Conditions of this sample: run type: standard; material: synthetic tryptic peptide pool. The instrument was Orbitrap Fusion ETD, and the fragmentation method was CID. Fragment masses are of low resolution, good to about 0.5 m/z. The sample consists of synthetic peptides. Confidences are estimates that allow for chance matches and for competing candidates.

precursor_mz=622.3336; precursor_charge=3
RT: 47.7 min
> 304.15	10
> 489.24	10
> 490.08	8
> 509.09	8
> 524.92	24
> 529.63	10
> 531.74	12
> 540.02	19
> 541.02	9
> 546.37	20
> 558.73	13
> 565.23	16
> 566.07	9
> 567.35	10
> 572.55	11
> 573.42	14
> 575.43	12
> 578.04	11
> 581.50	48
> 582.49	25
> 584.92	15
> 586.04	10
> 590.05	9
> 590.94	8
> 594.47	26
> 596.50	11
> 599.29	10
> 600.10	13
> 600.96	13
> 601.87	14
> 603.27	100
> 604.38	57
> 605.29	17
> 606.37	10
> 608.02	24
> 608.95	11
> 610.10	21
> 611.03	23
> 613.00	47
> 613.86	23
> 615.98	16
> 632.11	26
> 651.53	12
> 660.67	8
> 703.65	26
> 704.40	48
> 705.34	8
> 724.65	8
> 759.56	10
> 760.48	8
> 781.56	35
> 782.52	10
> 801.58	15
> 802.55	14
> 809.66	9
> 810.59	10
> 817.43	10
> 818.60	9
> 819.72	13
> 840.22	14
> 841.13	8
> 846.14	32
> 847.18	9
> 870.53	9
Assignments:
y5+: 603.27
y6+: 704.40
b12++: 581.50
b16++: 781.56
b17++: 846.14
y11++: 594.47
b13++: 632.11
b11++: 524.92
y4+: 546.37
y2+: 304.15
y7+: 817.43
y6+ isotope: 705.34
b14++: 660.67
Likeliest peptide: AHAVVAEEVAALTGELER, 99%
Modified residues: none; Formula: C80H133N23O28; Theoretical neutral mass: 1863.9690 Da; Matched intensity: 35%; Termini: one end was not made by the enzyme; Residues the ladder does not order: A1-E7, E8-A11, E15-L16